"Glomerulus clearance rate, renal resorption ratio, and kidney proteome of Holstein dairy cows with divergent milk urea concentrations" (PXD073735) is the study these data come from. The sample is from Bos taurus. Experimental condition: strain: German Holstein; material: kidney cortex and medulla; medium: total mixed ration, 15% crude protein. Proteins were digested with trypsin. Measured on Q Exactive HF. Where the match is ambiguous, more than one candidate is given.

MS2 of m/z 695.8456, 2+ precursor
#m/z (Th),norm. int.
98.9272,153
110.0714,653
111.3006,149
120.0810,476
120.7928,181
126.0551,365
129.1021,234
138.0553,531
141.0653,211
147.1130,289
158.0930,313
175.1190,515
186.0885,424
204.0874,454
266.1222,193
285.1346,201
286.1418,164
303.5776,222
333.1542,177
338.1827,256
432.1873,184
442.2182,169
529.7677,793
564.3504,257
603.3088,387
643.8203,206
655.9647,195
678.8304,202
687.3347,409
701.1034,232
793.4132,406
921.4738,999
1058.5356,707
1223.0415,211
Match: NAFHQNDLIYR
Certainty: 99%
Lower-ranked matches: n/a
Theoretical neutral mass: 1389.6789 Da; Error: -1.7 ppm; Matched intensity: 62%; Cleavages seen: 7 of 10; Observed mass: 1389.677 Da; Order not shown by the fragments: N1-A2, N6-D7
Fragment annotation:
mz,ion
110.0714,Imm-H
120.0810,Imm-F
158.0930,a2
175.1190,y1
186.0885,b2
266.1222,internal-HQ
285.1346,internal-FH
333.1542,b3
338.1827,y2
529.7677,y8++
564.3504,y4
603.3088,y9++
687.3347,precursor-NH3++
793.4132,y6
921.4738,y7
1058.5356,y8